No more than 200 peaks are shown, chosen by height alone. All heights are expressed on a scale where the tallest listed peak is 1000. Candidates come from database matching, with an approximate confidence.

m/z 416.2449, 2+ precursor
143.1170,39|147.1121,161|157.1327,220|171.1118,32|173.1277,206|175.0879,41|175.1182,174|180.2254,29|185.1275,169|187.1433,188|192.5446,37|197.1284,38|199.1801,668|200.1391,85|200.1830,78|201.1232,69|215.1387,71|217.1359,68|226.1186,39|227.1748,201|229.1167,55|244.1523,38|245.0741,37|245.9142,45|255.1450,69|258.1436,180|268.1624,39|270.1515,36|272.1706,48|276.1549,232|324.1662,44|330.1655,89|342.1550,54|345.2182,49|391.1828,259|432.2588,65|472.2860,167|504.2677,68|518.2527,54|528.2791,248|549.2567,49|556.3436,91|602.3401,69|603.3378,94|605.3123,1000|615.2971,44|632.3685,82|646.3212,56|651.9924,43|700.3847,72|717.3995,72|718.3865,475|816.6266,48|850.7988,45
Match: LLTLDEK
Confidence in the match: firm
Calculated monoisotopic mass: 830.4749 Da
Intensity explained: 60%
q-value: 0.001
Organism: Homo sapiens
Observed mass: 830.475 Da
Peptide ends: one end was not made by the enzyme
Peak assignments: y1 147.1121, int(LT-28) 187.1433, int(LT-18) 197.1284, a2 199.1801, a2 isotope 200.1830, int(LD-28) 201.1232, int(LT) 215.1387, b2 227.1748, int(LD) 229.1167, int(DE) 245.0741, y2-18 258.1436, y2 276.1549, int(TLD) 330.1655, y3 391.1828, y4 504.2677, b5 556.3436, y5 605.3123, y6-18 700.3847, y6 718.3865

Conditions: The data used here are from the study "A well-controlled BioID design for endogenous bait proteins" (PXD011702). Sample organism: Homo sapiens. Recorded for this sample: strain: HCT116; material: cells; treatment: doxorubicin and biotin; dose: doxorubicin 1 µM; biotin 50 µM; time: 24 h; medium: McCoy's 5A with dialyzed FBS; extract: streptavidin enrichment of biotinylated proteins. Proteolysis was carried out with trypsin. Spectra from Q Exactive. Fragment peaks have been charge-reduced to 1+ wherever their charge could be determined.